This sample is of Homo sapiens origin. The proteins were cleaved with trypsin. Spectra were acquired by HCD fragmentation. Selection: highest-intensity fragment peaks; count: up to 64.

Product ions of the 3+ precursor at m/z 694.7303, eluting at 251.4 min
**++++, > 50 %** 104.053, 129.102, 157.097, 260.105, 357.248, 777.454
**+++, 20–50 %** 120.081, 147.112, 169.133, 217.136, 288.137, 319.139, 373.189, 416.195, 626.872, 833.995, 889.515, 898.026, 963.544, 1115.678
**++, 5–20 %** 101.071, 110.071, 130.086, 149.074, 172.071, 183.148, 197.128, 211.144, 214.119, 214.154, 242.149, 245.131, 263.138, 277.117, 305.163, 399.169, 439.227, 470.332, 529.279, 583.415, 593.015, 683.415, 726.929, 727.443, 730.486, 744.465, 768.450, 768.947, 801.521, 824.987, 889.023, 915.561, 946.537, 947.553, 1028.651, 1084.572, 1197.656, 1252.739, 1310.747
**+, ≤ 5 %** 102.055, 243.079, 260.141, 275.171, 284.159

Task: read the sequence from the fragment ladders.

The precursor, m/z 694.7303 with charge state 3+, has neutral mass 2081.169 Da.

y series, read from the C-terminus, starting from water plus a proton (19.018):
y1 147.112: +128.094 = K
y3 357.248: +210.136 = a gap (could be L/I + P, in either order)
y4 470.332: +113.084 = L/I
y5 583.415: +113.083 = L/I
y6 730.486: +147.071 = F
y7 801.521: +71.035 = A
y8 915.561: +114.040 = N
y9 1028.651: +113.090 = L/I
y10 1115.678: +87.027 = S
y11 1252.739: +137.061 = H
Mass difference, last y ion to MH+: 829.44 = a gap (residues unknown)

b series, read from the N-terminus, beginning at a proton (1.007):
b(n) 157.097: +156.090 = a gap (could be R, or G + V, in either order)
b(n) 288.137: +131.040 = M
b(n) 416.195: +128.058 = Q
b(n) 529.279: +113.084 = L/I

Given the precursor mass, the b ion at 529.279 and the y ion at 1252.739 break bonds that are 301.17 apart: a gap (residues unknown)

The steps fix <gap 156.090>MQL<gap 301.17>HSLNAFLL<gap 210.136>K, where a mass stands for residues that they leave open. Any L could be I.

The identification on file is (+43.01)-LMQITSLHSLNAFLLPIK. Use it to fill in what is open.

156.090: (+43.01)-L, 156.090 by calculation
301.17: TSL, 301.164 by calculation
210.136: PI, 210.137 by calculation
The whole peptide comes to 2081.171 Da, against 2081.169 measured.

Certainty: confident
Ion assignments: 147.112: y1 | 357.248: y3 | 470.332: y4 | 583.415: y5 | 730.486: y6 | 801.521: y7 | 915.561: y8 | 1028.651: y9 | 1115.678: y10 | 1252.739: y11 | 626.872: y11(2+) | 683.415: y12(2+) | 726.929: y13(2+) | 777.454: y14(2+) | 833.995: y15(2+) | 898.026: y16(2+) | 963.544: y17(2+) | 157.097: b1 | 288.137: b2 | 416.195: b3 | 529.279: b4 | 130.086: y1-17 | 768.450: y14-18(2+) | 768.947: y14-17(2+) | 824.987: y15-18(2+) | 889.023: y16-18(2+) | 889.515: y16-17(2+) | 399.169: b3-17 | 129.102: a1 | 260.141: a2 | 183.148: int(LP-28) | 211.144: int(LP) | 214.154: int(QI-28) | 242.149: int(QI) | 260.105: int(MQ) | 373.189: int(MQI) | 439.227: int(TSLH) | 101.071: immonium Q | 104.053: immonium M | 110.071: immonium H | 120.081: immonium F